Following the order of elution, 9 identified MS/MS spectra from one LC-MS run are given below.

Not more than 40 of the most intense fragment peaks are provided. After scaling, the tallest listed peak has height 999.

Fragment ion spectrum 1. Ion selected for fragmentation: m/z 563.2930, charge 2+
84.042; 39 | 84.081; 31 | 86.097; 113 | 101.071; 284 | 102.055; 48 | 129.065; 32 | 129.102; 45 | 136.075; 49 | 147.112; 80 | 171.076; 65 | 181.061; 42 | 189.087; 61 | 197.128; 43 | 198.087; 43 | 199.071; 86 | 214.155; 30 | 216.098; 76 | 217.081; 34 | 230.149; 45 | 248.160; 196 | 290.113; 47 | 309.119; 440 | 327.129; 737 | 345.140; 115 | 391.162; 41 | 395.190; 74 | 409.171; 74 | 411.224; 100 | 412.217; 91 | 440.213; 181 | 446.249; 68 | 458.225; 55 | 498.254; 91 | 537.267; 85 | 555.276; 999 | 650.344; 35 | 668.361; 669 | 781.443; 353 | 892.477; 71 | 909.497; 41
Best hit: ESQLIGSYTK
Match confidence: high, 99%
Annotated peaks:
147.112 → y1
248.160 → y2
411.224 → y3
498.254 → y4
555.276 → y5
668.361 → y6
781.443 → y7
909.497 → y8
217.081 → b2
345.140 → b3
458.225 → b4
129.102 → y1-H2O
230.149 → y2-H2O
537.267 → y5-H2O
650.344 → y6-H2O
892.477 → y8-NH3
446.249 → y8-H2O^2
199.071 → b2-H2O
327.129 → b3-H2O
440.213 → b4-H2O
102.055 → a1
189.087 → a2
198.087 → internal-SQ-H2O
216.098 → internal-SQ
409.171 → internal-GSYT
84.081 → imm. K-NH3
86.097 → imm. L/I
101.071 → imm. Q
136.075 → imm. Y

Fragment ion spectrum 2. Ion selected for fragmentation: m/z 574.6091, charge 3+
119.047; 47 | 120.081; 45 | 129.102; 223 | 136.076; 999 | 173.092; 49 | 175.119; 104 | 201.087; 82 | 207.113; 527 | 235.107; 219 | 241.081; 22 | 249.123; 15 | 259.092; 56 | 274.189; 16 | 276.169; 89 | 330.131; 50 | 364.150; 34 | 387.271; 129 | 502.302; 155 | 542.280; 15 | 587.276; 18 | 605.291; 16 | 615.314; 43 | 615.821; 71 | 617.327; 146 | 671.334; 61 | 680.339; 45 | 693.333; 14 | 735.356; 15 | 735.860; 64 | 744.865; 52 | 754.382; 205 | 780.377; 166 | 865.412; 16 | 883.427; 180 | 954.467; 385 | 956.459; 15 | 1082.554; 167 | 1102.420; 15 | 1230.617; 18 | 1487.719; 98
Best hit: YAEEFKAEHDDLVR
Match confidence: high, 99%
Annotated peaks:
175.119 → y1
274.189 → y2
387.271 → y3
502.302 → y4
617.327 → y5
754.382 → y6
883.427 → y7
954.467 → y8
1082.554 → y9
615.314 → y10^2
1487.719 → y12
235.107 → b2
364.150 → b3
865.412 → y7-H2O
671.334 → y11-NH3^2
735.356 → y12-H2O^2
735.860 → y12-NH3^2
207.113 → a2
173.092 → internal-AE-CO
201.087 → internal-AE
241.081 → internal-EE-H2O
259.092 → internal-EE
276.169 → internal-FK
330.131 → internal-AEE
120.081 → imm. F
136.076 → imm. Y

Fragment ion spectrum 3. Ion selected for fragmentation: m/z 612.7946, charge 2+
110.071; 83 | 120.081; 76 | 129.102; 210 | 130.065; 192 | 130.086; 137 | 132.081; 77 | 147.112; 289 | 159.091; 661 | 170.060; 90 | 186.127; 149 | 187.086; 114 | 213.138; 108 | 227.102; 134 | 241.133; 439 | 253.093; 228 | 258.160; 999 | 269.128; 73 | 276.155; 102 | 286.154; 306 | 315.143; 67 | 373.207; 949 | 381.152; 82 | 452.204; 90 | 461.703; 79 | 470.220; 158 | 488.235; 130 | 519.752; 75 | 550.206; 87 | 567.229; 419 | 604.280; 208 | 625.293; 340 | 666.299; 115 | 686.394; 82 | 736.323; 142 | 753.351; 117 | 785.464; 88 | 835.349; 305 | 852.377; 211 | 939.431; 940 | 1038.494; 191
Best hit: WVWQHDPEK
Match confidence: high, 99%
Annotated peaks:
147.112 → y1
276.155 → y2
373.207 → y3
488.235 → y4
625.293 → y5
753.351 → y6
939.431 → y7
470.220 → y7^2
1038.494 → y8
519.752 → y8^2
286.154 → b2
852.377 → b6
129.102 → y1-H2O
130.086 → y1-NH3
736.323 → y6-NH3
461.703 → y7-NH3^2
835.349 → b6-NH3
258.160 → a2
604.280 → prec-NH3^2
227.102 → internal-PE
253.093 → internal-HD
315.143 → internal-WQ
381.152 → internal-QHD
452.204 → internal-WQH
567.229 → internal-WQHD
110.071 → imm. H
159.091 → imm. W

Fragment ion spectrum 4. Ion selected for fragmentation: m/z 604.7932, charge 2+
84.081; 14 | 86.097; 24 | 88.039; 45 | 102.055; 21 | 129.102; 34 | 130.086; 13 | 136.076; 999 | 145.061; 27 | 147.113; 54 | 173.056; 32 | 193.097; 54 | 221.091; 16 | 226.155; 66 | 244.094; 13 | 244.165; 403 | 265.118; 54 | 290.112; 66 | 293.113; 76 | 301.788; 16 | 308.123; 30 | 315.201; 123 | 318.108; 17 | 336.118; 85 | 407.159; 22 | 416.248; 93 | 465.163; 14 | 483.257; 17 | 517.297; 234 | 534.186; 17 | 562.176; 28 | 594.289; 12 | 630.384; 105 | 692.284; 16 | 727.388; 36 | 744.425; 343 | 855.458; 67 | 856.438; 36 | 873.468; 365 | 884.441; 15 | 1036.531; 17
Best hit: DGYENLTTAPK
Match confidence: high, 99%
Annotated peaks:
147.113 → y1
244.165 → y2
315.201 → y3
416.248 → y4
517.297 → y5
630.384 → y6
744.425 → y7
873.468 → y8
1036.531 → y9
173.056 → b2
336.118 → b3
465.163 → b4
692.284 → b6
129.102 → y1-H2O
130.086 → y1-NH3
226.155 → y2-H2O
855.458 → y8-H2O
856.438 → y8-NH3
318.108 → b3-H2O
562.176 → b5-NH3
88.039 → a1
145.061 → a2
308.123 → a3
193.097 → internal-GY-CO
221.091 → internal-GY
244.094 → internal-EN
265.118 → internal-YE-CO
293.113 → internal-YE
407.159 → internal-YEN
84.081 → imm. K-NH3
86.097 → imm. L/I
102.055 → imm. E
136.076 → imm. Y

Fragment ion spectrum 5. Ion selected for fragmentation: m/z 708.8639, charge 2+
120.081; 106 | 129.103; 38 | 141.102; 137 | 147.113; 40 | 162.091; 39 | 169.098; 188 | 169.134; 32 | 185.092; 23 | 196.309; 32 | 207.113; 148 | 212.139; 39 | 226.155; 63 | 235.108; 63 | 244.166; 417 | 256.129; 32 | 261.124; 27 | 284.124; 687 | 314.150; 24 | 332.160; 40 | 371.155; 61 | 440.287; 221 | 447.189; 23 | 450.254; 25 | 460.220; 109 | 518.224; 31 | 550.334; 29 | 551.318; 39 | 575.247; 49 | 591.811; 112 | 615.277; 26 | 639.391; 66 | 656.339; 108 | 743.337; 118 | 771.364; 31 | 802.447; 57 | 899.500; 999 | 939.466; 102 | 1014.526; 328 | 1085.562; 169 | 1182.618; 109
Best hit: FSPADPYAQPVPK
Match confidence: high, 99%
Annotated peaks:
147.113 → y1
244.166 → y2
440.287 → y4
802.447 → y7
899.500 → y8
450.254 → y8^2
1014.526 → y9
1085.562 → y10
1182.618 → y11
591.811 → y11^2
235.108 → b2
332.160 → b3
518.224 → b5
615.277 → b6
129.103 → y1-H2O
226.155 → y2-H2O
551.318 → y5-NH3
314.150 → b3-H2O
207.113 → a2
141.102 → internal-PA-CO
169.098 → internal-PA
185.092 → internal-SP
256.129 → internal-SPA
261.124 → internal-PY
284.124 → internal-PAD
371.155 → internal-SPAD
447.189 → internal-ADPY
460.220 → internal-PYAQ
656.339 → internal-PYAQPV
120.081 → imm. F

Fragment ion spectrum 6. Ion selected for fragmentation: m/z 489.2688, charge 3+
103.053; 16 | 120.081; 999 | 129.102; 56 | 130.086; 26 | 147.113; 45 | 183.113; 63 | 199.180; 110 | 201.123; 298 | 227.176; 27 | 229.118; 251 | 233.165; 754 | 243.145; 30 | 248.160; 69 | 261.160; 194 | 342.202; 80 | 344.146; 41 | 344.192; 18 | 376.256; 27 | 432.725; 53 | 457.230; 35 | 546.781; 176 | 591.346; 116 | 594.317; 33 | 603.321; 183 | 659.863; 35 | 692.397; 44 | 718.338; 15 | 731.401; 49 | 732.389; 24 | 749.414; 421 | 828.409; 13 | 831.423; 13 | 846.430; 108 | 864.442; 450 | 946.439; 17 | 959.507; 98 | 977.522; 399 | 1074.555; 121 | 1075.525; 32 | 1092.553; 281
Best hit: FLIDLDGTTNKTK
Match confidence: high, 99%
Annotated peaks:
147.113 → y1
248.160 → y2
376.256 → y3
591.346 → y5
692.397 → y6
749.414 → y7
864.442 → y8
432.725 → y8^2
977.522 → y9
1092.553 → y10
546.781 → y10^2
603.321 → y11^2
659.863 → y12^2
261.160 → b2
129.102 → y1-H2O
130.086 → y1-NH3
731.401 → y7-H2O
732.389 → y7-NH3
846.430 → y8-H2O
959.507 → y9-H2O
1075.525 → y10-NH3
594.317 → y11-H2O^2
233.165 → a2
199.180 → internal-LI-CO
201.123 → internal-ID-CO
227.176 → internal-LI
229.118 → internal-ID
243.145 → internal-NK
342.202 → internal-LID
344.146 → internal-DLD
344.192 → internal-TNK
457.230 → internal-IDLD
120.081 → imm. F

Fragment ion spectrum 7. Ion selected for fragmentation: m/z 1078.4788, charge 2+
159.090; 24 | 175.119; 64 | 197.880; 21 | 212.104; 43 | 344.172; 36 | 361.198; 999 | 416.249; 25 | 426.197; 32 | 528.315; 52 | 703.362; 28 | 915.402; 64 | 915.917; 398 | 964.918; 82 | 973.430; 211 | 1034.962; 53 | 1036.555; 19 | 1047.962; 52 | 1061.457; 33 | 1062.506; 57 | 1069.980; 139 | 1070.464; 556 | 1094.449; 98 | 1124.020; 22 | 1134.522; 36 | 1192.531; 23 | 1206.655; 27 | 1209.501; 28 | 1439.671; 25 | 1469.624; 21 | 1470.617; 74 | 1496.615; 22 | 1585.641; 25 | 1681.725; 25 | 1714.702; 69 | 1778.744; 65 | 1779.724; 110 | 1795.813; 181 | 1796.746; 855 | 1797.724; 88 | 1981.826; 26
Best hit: NPDVAFFRDENSSSNDWR
Match confidence: fairly high, 90%
Annotated peaks:
175.119 → y1
361.198 → y2
1094.449 → y9
915.402 → y15^2
212.104 → b2
426.197 → b4
1062.506 → b9
1981.826 → b17
344.172 → y2-NH3
1778.744 → b16-NH3
1069.980 → prec-NH3^2
159.090 → imm. W

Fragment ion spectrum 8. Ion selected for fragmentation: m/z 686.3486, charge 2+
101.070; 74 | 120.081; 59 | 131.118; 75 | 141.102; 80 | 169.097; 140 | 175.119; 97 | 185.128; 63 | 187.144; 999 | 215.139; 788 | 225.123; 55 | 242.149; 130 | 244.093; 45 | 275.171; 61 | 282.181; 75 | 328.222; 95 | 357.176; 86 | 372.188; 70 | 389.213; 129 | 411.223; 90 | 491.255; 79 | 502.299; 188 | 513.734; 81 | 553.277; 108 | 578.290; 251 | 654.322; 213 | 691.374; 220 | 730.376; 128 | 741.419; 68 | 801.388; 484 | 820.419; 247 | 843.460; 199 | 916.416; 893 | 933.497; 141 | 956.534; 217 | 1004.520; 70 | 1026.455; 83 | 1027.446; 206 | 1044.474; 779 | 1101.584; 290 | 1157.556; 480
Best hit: TLLQDFTNTYR
Match confidence: high, 99%
Annotated peaks:
175.119 → y1
553.277 → y4
654.322 → y5
801.388 → y6
916.416 → y7
1044.474 → y8
1157.556 → y9
215.139 → b2
328.222 → b3
1026.455 → y8-H2O
1027.446 → y8-NH3
513.734 → y8-H2O^2
187.144 → a2
242.149 → internal-LQ
244.093 → internal-QD
357.176 → internal-LQD
101.070 → imm. Q
120.081 → imm. F
Probably mixed in: KISQASDIIPALEISSQTR, charge 3, m/z 686.38; its peaks: y4 491.255, y5 578.290, y6 691.374, b7 730.376, y7 820.419, b8 843.460, y8 933.497, y10 1101.584

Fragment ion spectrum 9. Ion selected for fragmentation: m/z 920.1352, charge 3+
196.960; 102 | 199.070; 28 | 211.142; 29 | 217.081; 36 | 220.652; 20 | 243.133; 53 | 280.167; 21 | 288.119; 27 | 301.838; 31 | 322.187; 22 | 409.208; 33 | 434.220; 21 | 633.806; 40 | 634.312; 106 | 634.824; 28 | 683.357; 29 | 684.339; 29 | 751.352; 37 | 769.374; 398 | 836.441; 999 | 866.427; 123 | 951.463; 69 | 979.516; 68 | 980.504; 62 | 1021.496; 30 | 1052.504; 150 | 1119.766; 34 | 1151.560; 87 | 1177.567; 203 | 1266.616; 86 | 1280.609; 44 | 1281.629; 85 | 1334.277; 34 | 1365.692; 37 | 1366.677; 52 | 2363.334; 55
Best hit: TPGLDGEVPISEAVLEVTDPGAFAAFR
Match confidence: fairly high, 90%
Annotated peaks:
322.187 → y2
836.441 → y8
951.463 → y9
1052.504 → y10
1280.609 → y12
769.374 → b8
866.427 → b9
979.516 → b10
1266.616 → b13
1365.692 → b14
751.352 → b8-H2O
1177.567 → b12-H2O
199.070 → internal-SE-H2O
211.142 → internal-PI
217.081 → internal-SE
243.133 → internal-LE
288.119 → internal-SEA

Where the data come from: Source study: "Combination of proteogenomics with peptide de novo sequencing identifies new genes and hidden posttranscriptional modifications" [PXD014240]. Species of origin: Sordaria macrospora. Sample details: strain: R19027 (wild type); genotype: wild type; genome: PRJNA391581; material: mycelium; time: 7 days; medium: BMM liquid medium; method: trypsin digestion, pH 8. For digestion, trypsin was used.